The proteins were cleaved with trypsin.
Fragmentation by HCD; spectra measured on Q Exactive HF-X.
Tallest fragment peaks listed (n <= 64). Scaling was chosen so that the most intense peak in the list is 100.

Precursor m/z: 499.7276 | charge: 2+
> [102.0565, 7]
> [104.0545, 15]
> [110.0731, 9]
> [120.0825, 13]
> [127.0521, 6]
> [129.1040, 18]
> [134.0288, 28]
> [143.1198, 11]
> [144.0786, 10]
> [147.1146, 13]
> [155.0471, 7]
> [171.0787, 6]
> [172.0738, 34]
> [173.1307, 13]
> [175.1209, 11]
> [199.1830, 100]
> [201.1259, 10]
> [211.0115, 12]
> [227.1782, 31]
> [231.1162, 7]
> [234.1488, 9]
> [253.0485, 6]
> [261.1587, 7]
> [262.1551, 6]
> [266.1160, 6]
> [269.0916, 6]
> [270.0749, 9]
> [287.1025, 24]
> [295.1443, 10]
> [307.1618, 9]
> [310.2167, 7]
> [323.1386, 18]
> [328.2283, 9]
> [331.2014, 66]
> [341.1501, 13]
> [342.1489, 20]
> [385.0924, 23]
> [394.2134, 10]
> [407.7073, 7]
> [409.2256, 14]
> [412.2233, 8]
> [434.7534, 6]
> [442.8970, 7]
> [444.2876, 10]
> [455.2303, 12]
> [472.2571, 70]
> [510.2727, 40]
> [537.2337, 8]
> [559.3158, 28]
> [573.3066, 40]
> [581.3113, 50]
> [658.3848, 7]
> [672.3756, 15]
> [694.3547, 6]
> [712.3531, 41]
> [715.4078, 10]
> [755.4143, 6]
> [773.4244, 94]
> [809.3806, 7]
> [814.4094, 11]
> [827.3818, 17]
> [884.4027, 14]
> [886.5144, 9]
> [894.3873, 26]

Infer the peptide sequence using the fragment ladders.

Precursor m/z = 499.7276, charge = 2+, neutral mass = 997.441 Da.

y series, read from the C-terminus, beginning at water plus a proton (19.018):
y1 175.1209: +156.1031 = R
y2 262.1551: +87.0342 = S
y3 409.2256: +147.0705 = F
y4 510.2727: +101.0471 = T
y5 581.3113: +71.0386 = A
y6 712.3531: +131.0418 = M
y7 827.3818: +115.0287 = D
y8 884.4027: +57.0209 = G
What is left from the last y ion to MH+: 114.05 = N

b ions read from the N-terminal end; the starting point is a proton (1.007):
b2 172.0738: +171.0665 = maybe G + N; order not shown
b3 287.1025: +115.0287 = D

The matching peptide is NGDMATFSR; 997.429 Da is its calculated mass.

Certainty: near certain
Identified fragments:
581.3113: y(5)
712.3531: y(6)
510.2727: y(4)
172.0738: b(2)
287.1025: b(3)
827.3818: y(7)
104.0545: imm(M)
409.2256: y(3)
884.4027: y(8)
120.0825: imm(F)
175.1209: y(1)
144.0786: a(2)
270.0749: b(3)-17
155.0471: b(2)-17
269.0916: b(3)-18
262.1551: y(2)
Further peaks fit a co-eluting peptide: IITVTPNNK (2+), giving y(1) 147.1146, b(2) 227.1782, y(2) 261.1587, b(3) 328.2283, y(4) 472.2571, y(5) 573.3066, y(6) 672.3756, y(7) 773.4244, y(8) 886.5144